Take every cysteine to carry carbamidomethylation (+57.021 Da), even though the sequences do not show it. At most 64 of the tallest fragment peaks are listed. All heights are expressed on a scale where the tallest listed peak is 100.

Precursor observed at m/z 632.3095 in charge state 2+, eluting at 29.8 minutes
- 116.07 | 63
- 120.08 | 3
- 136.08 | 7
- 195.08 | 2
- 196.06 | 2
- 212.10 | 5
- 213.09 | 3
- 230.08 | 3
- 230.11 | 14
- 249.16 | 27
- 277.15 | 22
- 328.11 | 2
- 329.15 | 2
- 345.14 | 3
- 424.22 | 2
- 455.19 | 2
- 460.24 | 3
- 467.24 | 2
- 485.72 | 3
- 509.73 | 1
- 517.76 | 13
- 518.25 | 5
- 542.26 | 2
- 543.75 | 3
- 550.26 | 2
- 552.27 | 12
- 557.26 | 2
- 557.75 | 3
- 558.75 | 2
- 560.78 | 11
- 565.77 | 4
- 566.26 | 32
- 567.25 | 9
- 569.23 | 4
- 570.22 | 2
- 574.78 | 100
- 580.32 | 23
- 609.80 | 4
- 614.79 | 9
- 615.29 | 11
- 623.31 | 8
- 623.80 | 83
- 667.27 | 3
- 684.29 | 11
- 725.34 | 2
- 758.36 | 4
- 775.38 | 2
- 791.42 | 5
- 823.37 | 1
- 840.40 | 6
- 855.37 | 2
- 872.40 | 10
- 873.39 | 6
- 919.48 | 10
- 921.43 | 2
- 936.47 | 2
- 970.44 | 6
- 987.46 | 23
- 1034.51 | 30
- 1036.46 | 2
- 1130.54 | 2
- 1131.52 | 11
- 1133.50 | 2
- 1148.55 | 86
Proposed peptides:
#1 LYFRPNQDNP | 99%
Chemical formula: C57H82N16O17; Theoretical neutral mass: 1262.6044 Da; Bond coverage: 7 of 9; Precursor neutral mass: 1262.604 Da; Order not fixed by the main ion series: L1-Y2, P5-N6
Matched peaks: 116.07 = y1; 120.08 = F immonium; 136.08 = Y immonium; 212.10 = y2-H2O; 213.09 = y2-NH3; 230.08 = internal DN; 230.11 = y2; 249.16 = a2; 277.15 = b2; 328.11 = y3-NH3; 345.14 = y3; 424.22 = b3; 455.19 = y4-H2O; 460.24 = b7++; 467.24 = internal YFR; 485.72 = y8-NH3++; 517.76 = b8++; 565.77 = b9-H2O++; 566.26 = b9-NH3++; 567.25 = y9-NH3++; 569.23 = y5-H2O; 570.22 = y5-NH3; 574.78 = b9++; 580.32 = b4; 623.31 = precursor-H2O++; 623.80 = precursor-NH3++; 667.27 = y6-NH3; 684.29 = y6; 791.42 = b6; 823.37 = y7-NH3; 840.40 = y7; 919.48 = b7; 970.44 = y8-NH3; 987.46 = y8; 1034.51 = b8; 1130.54 = b9-H2O; 1131.52 = b9-NH3; 1133.50 = y9-NH3; 1148.55 = b9

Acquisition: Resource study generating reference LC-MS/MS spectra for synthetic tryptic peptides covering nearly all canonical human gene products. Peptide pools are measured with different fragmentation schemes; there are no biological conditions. Conditions of this sample: run type: standard. Fragmentation type: HCD. The sample consists of synthetic peptides.